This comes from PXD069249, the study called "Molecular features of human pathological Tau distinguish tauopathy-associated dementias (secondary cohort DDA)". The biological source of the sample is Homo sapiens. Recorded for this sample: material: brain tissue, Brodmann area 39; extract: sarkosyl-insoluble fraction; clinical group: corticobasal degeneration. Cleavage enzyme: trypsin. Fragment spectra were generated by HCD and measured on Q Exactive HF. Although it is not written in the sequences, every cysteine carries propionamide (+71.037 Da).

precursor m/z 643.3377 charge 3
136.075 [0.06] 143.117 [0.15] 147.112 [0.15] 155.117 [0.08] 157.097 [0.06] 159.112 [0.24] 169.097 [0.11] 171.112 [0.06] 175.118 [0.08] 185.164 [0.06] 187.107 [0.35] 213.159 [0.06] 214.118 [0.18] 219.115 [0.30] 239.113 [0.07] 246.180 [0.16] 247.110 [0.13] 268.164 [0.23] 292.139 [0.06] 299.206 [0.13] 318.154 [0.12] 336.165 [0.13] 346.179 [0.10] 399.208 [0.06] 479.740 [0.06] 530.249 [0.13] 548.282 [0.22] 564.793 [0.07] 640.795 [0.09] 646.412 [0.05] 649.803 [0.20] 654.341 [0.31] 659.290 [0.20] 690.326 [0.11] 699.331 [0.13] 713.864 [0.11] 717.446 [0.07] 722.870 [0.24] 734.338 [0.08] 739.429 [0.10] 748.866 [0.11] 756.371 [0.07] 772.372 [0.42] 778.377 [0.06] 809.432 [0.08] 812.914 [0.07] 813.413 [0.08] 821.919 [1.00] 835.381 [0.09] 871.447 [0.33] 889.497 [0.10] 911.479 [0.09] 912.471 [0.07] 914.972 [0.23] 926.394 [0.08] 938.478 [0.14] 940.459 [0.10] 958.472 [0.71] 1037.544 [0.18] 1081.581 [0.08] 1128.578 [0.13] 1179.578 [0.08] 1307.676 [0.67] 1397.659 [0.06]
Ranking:
* VSVPTHPEAVGDASLTVVK and a sodium ion in place of a proton (+21.982 Da), position not fixed by the fragments, probability 90%
Protein match: Versican core protein (VCAN, P13611) | Location: 101-119
Assigned peaks:
136.075 [0.06] [unknown] 143.117 [0.15] [int AV-CO] 147.112 [0.15] [y1+] 155.117 [0.08] [unknown] 157.097 [0.06] [int VG] 159.112 [0.24] [a2+] 169.097 [0.11] [b2-H2O+] 171.112 [0.06] [int AV] 175.118 [0.08] [unknown] 185.164 [0.06] [unknown] 187.107 [0.35] [b2+] 213.159 [0.06] [unknown] 214.118 [0.18] [unknown] 219.115 [0.30] [unknown] 239.113 [0.07] [int TH] 246.180 [0.16] [y2+] 247.110 [0.13] [unknown] 268.164 [0.23] [b3-H2O+] 292.139 [0.06] [unknown] 299.206 [0.13] [unknown] 318.154 [0.12] [int PTH-H2O] 336.165 [0.13] [int PTH] 346.179 [0.10] [unknown] 399.208 [0.06] [unknown] 479.740 [0.06] [unknown] 530.249 [0.13] [unknown] 548.282 [0.22] [y16+++] 564.793 [0.07] [unknown] 640.795 [0.09] [unknown] 646.412 [0.05] [y6+] 649.803 [0.20] [unknown] 654.341 [0.31] [y13++] 659.290 [0.20] [unknown] 690.326 [0.11] [unknown] 699.331 [0.13] [unknown] 713.864 [0.11] [y14-H2O++] 717.446 [0.07] [y7+] 722.870 [0.24] [y14++] 734.338 [0.08] [unknown] 739.429 [0.10] [unknown] 748.866 [0.11] [unknown] 756.371 [0.07] [unknown] 772.372 [0.42] [unknown] 778.377 [0.06] [unknown] 809.432 [0.08] [unknown] 812.914 [0.07] [y16-H2O++] 813.413 [0.08] [y16-NH3++] 821.919 [1.00] [y16++] 835.381 [0.09] [unknown] 871.447 [0.33] [y17++] 889.497 [0.10] [y9+] 911.479 [0.09] [unknown] 912.471 [0.07] [unknown] 914.972 [0.23] [y18++] 926.394 [0.08] [unknown] 938.478 [0.14] [unknown] 940.459 [0.10] [unknown] 958.472 [0.71] [unknown] 1037.544 [0.18] [unknown] 1081.581 [0.08] [unknown] 1128.578 [0.13] [unknown] 1179.578 [0.08] [unknown] 1307.676 [0.67] [y13+] 1397.659 [0.06] [unknown]